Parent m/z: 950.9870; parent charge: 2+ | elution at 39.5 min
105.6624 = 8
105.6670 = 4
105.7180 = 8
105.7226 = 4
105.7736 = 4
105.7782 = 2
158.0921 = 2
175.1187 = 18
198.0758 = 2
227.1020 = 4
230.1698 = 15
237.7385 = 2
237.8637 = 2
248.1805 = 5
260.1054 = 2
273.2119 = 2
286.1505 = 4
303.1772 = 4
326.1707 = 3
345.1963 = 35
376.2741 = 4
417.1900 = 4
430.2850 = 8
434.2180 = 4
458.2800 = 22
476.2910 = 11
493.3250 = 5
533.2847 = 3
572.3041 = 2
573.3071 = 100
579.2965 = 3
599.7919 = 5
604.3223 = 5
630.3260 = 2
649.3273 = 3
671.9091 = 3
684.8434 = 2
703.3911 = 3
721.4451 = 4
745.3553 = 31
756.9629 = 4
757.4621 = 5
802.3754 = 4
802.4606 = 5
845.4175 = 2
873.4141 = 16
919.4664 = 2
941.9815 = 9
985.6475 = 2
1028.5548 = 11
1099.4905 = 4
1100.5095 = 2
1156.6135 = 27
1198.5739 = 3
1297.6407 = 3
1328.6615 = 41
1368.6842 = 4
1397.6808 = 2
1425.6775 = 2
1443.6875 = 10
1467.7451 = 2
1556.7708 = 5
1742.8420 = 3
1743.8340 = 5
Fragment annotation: y1 at 175.12, y2 at 303.18, y3 at 434.22, y4 at 533.28, y5 at 604.32, y6 at 703.39, y7 at 802.46, y9 at 1028.55, y11 at 1156.61, y13 at 1328.66, y14 at 1443.69, y15 at 1556.77, b1 at 345.20, b2 at 458.28, b3 at 573.31, b4 at 630.33, b5 at 745.36, b6 at 802.38, b7 at 873.41, b10 at 1198.57, b11 at 1297.64, b12 at 1368.68, b13 at 1467.75, y1-NH3 at 158.09, y2-NH3 at 286.15, y3-NH3 at 417.19, y14-H2O at 1425.68, a2 at 430.29, a7 at 845.42, parent-H2O++ at 941.98, internal PE at 227.10, internal MQ at 260.11, internal PEV at 326.17, tag ion at 230.17
Best candidate: [TMT6plex]-DLN[Deamidated]GDGAPEVVAVMQR [almost certain]
Monoisotopic mass: 1899.9563 Da
Mass error: +1.6 ppm
Intensity explained: 78%
Cleavages seen: 14 of 15
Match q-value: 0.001
Precursor neutral mass: 1899.959 Da

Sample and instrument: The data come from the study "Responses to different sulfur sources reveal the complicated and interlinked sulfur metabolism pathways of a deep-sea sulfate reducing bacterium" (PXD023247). Sample organism: Oceanidesulfovibrio marinus. Conditions of this sample: run type: fraction series; strain: CS1; material: cells. Proteolysis: trypsin. Setup: Q Exactive Plus, HCD.